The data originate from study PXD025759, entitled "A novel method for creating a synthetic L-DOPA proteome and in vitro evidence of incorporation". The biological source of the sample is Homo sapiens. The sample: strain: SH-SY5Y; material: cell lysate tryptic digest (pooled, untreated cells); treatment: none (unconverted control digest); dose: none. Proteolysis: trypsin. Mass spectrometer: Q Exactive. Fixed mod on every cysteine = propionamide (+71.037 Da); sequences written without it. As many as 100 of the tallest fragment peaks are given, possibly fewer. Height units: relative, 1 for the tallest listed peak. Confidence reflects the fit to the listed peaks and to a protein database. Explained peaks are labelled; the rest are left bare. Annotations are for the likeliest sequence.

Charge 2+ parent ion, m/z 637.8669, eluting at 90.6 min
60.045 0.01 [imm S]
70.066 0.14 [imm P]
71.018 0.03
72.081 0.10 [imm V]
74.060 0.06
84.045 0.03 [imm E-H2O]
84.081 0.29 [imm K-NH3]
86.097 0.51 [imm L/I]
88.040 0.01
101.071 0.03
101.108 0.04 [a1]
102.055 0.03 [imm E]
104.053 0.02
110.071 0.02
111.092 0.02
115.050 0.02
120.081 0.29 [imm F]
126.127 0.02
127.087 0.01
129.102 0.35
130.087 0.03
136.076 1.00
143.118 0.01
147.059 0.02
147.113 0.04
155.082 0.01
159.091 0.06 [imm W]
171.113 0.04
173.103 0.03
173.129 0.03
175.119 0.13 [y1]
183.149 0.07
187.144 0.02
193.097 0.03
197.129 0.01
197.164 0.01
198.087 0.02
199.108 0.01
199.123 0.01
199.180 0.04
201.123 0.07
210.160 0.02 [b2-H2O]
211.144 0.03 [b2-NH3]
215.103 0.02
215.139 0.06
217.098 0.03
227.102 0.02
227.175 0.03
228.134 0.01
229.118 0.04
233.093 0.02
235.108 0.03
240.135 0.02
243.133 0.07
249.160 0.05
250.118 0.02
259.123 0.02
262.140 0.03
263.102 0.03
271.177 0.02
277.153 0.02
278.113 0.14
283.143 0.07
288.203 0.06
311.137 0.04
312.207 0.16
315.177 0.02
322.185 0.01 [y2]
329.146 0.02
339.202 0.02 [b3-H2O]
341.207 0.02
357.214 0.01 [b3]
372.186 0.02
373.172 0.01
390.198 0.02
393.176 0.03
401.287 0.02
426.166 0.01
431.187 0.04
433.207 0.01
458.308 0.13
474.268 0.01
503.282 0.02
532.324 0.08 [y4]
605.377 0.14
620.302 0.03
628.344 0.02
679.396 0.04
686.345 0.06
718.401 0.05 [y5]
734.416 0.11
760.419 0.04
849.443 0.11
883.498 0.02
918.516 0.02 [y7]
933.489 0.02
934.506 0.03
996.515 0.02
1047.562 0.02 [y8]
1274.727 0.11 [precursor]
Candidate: KVESLWPIFR - secure, 99%
Calculated mass: 1273.7183 Da; Explained intensity: 33%; Cleavages seen: 6 of 9; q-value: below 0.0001; From protein: Protein BUD31 homolog (BUD31, P41223); Protein positions: 42-51; Species: Homo sapiens
Likely also present: GGYFDEFGIIR (2+, m/z 637.32): 115.050 b2, 278.113 b3, 288.203 y2, 401.287 y3, 458.308 y4, 605.377 y5, 734.416 y6, 849.443 y7, 996.515 y8